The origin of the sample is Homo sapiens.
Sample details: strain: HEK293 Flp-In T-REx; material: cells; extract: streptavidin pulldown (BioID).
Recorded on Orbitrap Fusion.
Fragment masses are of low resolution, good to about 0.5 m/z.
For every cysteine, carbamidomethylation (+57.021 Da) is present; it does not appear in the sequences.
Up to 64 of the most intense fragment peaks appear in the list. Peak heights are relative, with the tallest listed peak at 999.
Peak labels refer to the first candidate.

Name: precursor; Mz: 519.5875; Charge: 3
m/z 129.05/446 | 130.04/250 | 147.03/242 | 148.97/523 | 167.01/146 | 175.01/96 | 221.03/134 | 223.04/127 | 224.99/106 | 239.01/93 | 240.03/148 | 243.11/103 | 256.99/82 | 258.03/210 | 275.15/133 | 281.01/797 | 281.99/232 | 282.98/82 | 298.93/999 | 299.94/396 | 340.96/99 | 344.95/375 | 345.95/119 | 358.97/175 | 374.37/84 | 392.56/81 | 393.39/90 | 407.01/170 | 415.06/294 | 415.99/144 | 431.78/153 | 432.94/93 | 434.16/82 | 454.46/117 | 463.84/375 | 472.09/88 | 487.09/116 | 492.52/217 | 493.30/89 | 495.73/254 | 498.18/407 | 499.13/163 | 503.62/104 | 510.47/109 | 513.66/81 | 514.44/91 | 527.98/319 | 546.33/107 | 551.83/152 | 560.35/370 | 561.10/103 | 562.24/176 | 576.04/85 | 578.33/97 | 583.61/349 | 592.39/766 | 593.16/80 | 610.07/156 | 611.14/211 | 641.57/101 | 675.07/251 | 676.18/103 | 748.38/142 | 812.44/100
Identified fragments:
147.03 y1 +K
275.15 y2 +Q
374.37 y3 +V
498.18 y8++
562.24 b4
812.44 b6 +LH
463.84 b7++ +N
527.98 b8++ +Q
592.39 b9++ +E
129.05 a1 or y1-H2O
513.66 p-H2O+++
Rank 1: RM(+15.99)EELHNQEVQK
Certainty: fairly high, 90%
Formula: C63H105N21O23S
Bond coverage: 7 of 11
Neutral mass: 1555.741 Da
Order not fixed by the main ion series: R1-E4, L5-H6